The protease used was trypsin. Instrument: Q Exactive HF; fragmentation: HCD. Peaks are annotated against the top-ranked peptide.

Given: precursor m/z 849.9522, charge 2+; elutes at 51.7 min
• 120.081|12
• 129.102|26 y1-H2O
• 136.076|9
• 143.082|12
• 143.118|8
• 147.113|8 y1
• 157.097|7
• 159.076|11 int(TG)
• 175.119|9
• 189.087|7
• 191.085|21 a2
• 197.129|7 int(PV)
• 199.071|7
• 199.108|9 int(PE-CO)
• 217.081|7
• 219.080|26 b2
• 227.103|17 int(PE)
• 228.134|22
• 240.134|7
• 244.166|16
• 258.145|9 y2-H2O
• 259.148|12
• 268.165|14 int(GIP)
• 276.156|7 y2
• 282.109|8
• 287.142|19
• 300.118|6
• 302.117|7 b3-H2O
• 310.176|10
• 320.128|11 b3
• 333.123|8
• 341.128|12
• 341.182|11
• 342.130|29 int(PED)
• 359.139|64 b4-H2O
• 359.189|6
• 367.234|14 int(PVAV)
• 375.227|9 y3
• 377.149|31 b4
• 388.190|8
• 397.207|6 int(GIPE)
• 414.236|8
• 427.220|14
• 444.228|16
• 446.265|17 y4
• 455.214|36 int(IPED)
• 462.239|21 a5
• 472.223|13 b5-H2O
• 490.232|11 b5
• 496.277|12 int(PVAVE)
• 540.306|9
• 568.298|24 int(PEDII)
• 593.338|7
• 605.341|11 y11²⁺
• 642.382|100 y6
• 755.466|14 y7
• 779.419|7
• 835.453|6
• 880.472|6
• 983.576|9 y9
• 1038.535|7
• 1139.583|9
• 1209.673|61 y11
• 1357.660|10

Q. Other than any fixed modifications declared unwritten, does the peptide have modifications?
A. No reportable modification.

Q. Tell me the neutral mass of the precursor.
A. Computed: 1697.890 Da. Method: (m/z − 1.00728) × 2.

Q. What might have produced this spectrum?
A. SMTGIPEDIIPVAVEK
Match confidence: confident, 99%